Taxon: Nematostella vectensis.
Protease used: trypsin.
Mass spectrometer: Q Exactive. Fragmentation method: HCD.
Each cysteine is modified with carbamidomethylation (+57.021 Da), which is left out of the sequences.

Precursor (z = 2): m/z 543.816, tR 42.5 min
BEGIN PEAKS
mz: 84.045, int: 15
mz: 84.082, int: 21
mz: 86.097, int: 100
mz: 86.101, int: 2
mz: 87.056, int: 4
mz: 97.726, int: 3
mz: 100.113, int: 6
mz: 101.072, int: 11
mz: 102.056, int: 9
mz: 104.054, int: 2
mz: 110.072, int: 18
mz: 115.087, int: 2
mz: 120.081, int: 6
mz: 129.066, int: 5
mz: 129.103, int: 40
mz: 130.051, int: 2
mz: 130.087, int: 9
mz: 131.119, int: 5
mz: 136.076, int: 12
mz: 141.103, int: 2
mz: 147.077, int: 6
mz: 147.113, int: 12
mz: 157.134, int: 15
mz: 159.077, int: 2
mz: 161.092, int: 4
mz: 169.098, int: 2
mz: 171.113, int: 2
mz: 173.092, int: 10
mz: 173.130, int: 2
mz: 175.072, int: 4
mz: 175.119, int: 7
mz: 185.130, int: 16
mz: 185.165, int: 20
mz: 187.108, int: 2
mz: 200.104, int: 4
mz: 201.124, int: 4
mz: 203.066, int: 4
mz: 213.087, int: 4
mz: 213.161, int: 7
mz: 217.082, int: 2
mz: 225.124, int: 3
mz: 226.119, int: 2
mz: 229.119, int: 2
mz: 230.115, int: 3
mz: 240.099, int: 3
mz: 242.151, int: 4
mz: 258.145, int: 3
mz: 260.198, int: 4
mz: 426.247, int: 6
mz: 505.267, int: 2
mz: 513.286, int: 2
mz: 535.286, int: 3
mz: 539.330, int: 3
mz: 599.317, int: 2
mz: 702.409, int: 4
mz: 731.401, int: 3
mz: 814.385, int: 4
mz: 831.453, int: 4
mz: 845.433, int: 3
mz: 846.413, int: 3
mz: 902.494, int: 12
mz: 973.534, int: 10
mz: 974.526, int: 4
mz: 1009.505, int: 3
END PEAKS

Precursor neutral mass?
Using (m/z − 1.00728) × 2, the mass is 1085.617 Da.

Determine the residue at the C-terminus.
The residue is lysine (K).

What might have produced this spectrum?
  IAAENQTLVK 99%

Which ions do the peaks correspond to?
imm. E-H2O (84.05); imm. K-NH3 (84.08); imm. L/I (86.10); imm. N (87.06); imm. Q (101.07); imm. E (102.06); y1-H2O+ (129.10); y1-NH3+ (130.09); y1+ (147.11); a2+ (157.13); b2+ (185.13); y6+ (702.41); y7+ (831.45); y8+ (902.49); y9+ (973.53)

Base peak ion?
The peak at m/z 86.097 is imm. L/I: the immonium ion of leucine or isoleucine.